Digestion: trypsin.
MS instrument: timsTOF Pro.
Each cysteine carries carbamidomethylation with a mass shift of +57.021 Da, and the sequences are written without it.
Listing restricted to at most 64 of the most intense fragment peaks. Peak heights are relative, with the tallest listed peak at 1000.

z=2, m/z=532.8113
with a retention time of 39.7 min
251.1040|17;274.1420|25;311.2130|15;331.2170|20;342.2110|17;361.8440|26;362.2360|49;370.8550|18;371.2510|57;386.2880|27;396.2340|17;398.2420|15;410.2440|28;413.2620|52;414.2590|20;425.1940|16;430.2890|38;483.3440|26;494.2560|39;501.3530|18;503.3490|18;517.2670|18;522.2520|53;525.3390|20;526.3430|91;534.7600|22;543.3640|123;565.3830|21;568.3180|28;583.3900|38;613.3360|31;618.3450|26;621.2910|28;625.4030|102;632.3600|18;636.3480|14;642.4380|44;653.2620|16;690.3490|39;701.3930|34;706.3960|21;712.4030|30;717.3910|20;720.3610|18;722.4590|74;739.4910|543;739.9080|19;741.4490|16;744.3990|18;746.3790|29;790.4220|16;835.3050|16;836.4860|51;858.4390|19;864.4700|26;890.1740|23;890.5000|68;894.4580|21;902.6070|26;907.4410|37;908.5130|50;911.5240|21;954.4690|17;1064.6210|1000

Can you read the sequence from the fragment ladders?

At charge 2+, a precursor m/z of 532.8113 gives a neutral mass of 1063.608 Da.

y series, reading in from the C-terminus, initial value water plus a proton (19.018):
y2 331.2170: +312.1992 = possibly R + R
y3 430.2890: +99.0720 = V
y4 543.3640: +113.0750 = L/I
y5 642.4380: +99.0740 = V
y6 739.4910: +97.0530 = P
Last y ion to MH+: 325.12 = a stretch of undetermined residues

Series: b; read from: N-terminus; start: a proton (1.007):
b? 522.2520: +521.2447 = a stretch of undetermined residues
b? 890.5000: +368.2480 = a stretch of undetermined residues
Step from the last b ion to MH+ less water: 156.10 = R

The complement of y 331.2170 lies 156.09 from b 890.5000: R

These steps get as far as [gap 325.12]PVLVRR, leaving the gaps open. Each L may be isoleucine.

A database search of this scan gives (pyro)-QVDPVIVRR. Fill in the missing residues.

Gap 325.12 -> (pyro)-QVD (325.127)
The whole peptide comes to 1063.614 Da, against 1063.608 measured.

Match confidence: 0.99
Annotation: y2 = 331.2170, y3-NH3 = 413.2620, y3 = 430.2890, a5 = 494.2560, b5 = 522.2520, y4-NH3 = 526.3430, y4 = 543.3640, y5-NH3 = 625.4030, y5 = 642.4380, b7-NH3 = 717.3910, y6-NH3 = 722.4590, y6 = 739.4910, b8 = 890.5000